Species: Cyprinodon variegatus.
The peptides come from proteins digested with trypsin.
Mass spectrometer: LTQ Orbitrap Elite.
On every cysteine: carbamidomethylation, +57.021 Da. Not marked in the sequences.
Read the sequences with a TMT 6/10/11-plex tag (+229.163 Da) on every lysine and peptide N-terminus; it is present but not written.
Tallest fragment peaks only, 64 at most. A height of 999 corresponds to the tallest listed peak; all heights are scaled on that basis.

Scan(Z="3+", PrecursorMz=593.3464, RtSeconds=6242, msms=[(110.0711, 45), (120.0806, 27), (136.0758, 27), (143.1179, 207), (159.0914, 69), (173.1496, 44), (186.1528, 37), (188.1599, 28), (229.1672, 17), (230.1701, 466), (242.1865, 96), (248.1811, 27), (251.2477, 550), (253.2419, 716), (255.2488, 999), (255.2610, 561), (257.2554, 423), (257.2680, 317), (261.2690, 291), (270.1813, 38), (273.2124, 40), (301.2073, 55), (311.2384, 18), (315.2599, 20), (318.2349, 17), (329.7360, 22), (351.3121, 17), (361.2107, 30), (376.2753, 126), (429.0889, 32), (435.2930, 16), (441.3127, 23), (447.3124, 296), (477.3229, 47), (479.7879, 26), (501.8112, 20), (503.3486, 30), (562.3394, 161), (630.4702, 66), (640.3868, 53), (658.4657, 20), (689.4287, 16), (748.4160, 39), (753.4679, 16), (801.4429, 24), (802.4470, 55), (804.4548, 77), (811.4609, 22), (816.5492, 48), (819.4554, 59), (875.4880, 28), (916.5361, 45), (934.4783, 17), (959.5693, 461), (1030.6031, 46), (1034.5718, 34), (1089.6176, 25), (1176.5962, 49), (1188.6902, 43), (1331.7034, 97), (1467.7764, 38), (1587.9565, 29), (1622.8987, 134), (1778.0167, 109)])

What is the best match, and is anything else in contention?
AKWDAWN(deam)AK (99%)

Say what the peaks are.
159.0914,immonium W
230.1701,whole tag
273.2124,a1
301.2073,b1
329.7360,b2^2+
376.2753,y1
447.3124,y2
562.3394,y3
630.4702,a2
658.4657,b2
748.4160,y4
816.5492,a3
819.4554,y5
934.4783,y6
959.5693,b4
1030.6031,b5
1331.7034,b7
1778.0167,precursor

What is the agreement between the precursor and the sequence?
Referenced to the computed m/z of 593.3450, the error is +2.4 ppm.

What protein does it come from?
Diazepam binding inhibitor, acyl-CoA binding protein (A0A3Q2GR28), residues 53 to 61.

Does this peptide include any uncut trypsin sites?
The chain stayed uncut after K2, which makes 1.

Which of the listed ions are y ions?
y1, y2, y3, y4, y5 and y6.